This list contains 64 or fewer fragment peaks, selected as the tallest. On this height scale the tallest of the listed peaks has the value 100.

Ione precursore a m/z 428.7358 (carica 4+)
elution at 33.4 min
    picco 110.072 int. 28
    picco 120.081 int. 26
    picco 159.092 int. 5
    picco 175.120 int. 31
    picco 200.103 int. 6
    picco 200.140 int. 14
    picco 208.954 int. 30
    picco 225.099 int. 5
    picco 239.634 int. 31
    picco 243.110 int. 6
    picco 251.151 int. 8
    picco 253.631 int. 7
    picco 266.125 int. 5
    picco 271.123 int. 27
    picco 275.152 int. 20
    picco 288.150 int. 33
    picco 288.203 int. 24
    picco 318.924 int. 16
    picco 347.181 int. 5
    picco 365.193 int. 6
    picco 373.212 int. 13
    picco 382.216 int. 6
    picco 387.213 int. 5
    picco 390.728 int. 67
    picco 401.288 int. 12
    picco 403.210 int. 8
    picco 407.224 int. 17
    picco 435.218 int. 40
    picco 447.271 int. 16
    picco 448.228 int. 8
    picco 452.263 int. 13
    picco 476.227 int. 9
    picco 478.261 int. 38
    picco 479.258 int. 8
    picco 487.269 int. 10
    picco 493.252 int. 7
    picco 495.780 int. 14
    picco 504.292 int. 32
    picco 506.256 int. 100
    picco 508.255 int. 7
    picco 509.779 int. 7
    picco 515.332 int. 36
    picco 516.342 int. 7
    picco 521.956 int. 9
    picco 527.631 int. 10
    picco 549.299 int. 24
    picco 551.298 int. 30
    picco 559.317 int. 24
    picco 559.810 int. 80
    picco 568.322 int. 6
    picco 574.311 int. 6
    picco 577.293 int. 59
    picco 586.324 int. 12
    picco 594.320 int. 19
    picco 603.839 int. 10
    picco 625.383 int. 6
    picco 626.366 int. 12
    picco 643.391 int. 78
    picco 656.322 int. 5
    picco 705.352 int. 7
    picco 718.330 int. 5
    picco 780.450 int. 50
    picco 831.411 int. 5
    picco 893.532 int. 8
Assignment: ASKFAAQ(+0.98)NLHQNLIR
Chance of being right: 55%
Lower-ranked matches: ASKFAAQNLHQNLIR via the M+1 peak (40%)
Deamidation and a 13C precursor both add about 1 Da.
Protein match: Integrin-linked kinase-associated serine/threonine phosphatase 2C (ILKAP, Q9H0C8)
Protein's organism: Homo sapiens
Measured neutral mass: 1710.914 Da
Fragment assignments under the best match: 110.072 = imm H; 120.081 = imm F; 175.120 = y1; 288.203 = y2; 365.193 = int. NLH; 382.216 = y6-NH3^2; 390.728 = y6^2; 401.288 = y3; 447.271 = y7^2; 487.269 = b5-H2O; 493.252 = int. NLHQ; 495.780 = y8-NH3^2; 504.292 = y8^2; 515.332 = y4; 626.366 = y5-NH3; 643.391 = y5; 656.322 = b12^2; 705.352 = b7; 780.450 = y6; 893.532 = y7

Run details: The material is from Homo sapiens. enzyme=trypsin. These are HCD spectra.